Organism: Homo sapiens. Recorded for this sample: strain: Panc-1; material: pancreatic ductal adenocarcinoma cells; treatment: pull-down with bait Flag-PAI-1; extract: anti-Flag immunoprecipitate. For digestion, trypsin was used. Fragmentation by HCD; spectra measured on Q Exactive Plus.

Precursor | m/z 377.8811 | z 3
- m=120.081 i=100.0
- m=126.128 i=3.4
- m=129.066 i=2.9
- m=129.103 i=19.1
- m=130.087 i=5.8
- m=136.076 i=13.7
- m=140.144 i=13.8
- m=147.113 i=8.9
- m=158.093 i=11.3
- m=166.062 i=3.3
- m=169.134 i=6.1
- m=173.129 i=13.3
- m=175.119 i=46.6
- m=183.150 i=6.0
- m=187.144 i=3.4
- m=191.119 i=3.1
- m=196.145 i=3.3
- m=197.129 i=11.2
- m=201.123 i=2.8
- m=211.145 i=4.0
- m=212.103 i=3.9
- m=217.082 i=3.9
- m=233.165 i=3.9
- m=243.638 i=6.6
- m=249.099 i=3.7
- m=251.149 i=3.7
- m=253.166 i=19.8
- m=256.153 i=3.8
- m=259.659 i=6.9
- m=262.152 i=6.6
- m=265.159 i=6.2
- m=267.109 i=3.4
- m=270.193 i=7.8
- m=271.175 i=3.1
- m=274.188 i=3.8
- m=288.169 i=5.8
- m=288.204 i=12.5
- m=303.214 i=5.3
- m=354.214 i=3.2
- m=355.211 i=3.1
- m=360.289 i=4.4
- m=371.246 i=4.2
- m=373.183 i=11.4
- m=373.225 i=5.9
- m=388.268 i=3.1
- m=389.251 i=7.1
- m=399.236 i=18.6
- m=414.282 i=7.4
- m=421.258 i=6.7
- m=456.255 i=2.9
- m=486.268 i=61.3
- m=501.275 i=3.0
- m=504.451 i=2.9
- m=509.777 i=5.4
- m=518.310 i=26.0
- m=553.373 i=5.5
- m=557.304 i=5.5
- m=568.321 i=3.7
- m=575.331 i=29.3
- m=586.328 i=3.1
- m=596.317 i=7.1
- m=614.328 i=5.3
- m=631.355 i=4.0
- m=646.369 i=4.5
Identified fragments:
175.12 → y1
288.20 → y2
518.31 → y4
259.66 → y4 2+
575.33 → y5
288.17 → y5 2+
646.37 → y6
509.78 → y9 2+
270.19 → b2
486.27 → b4
243.64 → b4 2+
557.30 → b5
614.33 → b6
158.09 → y1-NH3
271.18 → y2-NH3
253.17 → b2-NH3
354.21 → b3-NH3
596.32 → b6-H2O
586.33 → a6
129.07 → int. AG
169.13 → int. T(-18.01)L-CO
197.13 → int. T(-18.01)L
217.08 → int. TD
373.18 → int. RTD
120.08 → imm(F)
Putative IDs:
#1 IRTDAGFT(-18.01)LR - 85%
Elemental formula: C50H82N16O14; Error: +1.6 ppm; Matched intensity: 64%; Bond coverage: 7 of 9; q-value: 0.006; Protein's organism: Homo sapiens